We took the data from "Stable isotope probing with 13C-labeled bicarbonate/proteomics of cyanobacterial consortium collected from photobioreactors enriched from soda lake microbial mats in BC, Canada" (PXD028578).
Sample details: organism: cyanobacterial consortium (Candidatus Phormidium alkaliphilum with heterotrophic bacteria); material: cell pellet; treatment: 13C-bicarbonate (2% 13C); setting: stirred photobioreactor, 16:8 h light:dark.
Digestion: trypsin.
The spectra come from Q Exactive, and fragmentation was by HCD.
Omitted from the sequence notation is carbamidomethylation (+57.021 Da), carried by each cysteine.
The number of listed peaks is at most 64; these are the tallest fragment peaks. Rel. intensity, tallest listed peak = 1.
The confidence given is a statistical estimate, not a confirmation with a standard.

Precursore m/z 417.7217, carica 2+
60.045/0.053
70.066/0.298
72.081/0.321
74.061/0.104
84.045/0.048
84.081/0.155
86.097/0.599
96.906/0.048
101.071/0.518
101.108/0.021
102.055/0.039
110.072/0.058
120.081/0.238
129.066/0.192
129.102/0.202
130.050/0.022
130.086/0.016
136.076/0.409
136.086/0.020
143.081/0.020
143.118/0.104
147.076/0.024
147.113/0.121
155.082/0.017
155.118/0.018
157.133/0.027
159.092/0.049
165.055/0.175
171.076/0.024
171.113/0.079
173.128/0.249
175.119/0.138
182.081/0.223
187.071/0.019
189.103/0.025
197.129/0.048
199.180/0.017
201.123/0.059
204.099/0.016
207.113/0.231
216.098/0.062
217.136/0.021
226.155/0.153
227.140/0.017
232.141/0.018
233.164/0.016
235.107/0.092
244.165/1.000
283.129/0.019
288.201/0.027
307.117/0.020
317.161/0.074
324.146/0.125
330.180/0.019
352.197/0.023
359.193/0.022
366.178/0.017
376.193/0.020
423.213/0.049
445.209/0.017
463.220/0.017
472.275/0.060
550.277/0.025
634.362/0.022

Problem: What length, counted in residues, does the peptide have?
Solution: 8 residues long.

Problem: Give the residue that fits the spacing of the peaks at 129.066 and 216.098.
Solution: It works out to 87.032, which fits serine (S) (residue mass 87.032).

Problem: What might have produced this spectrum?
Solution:
  GASFLDPK | 0.99

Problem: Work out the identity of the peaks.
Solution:
m/z 147.113: y1
m/z 244.165: y2
m/z 359.193: y3
m/z 472.275: y4
m/z 129.066: b2
m/z 216.098: b3
m/z 129.102: y1-H2O
m/z 130.086: y1-NH3
m/z 226.155: y2-H2O
m/z 227.140: y2-NH3
m/z 101.071: a2
m/z 207.113: int SF-CO
m/z 235.107: int SF
m/z 463.220: int SFLD
m/z 60.045: imm. S
m/z 70.066: imm. P
m/z 84.081: imm. K-NH3
m/z 86.097: imm. L/I
m/z 101.108: imm. K
m/z 120.081: imm. F

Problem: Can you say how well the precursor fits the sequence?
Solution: Error in ppm: +0.6 (calculated m/z 417.7214).

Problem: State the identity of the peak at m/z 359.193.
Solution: m/z 359.193 is labelled y3, which refers to the last 3 residues (DPK), charge 1+.

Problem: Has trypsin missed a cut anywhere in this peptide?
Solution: Zero.

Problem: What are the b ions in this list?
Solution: b2 and b3.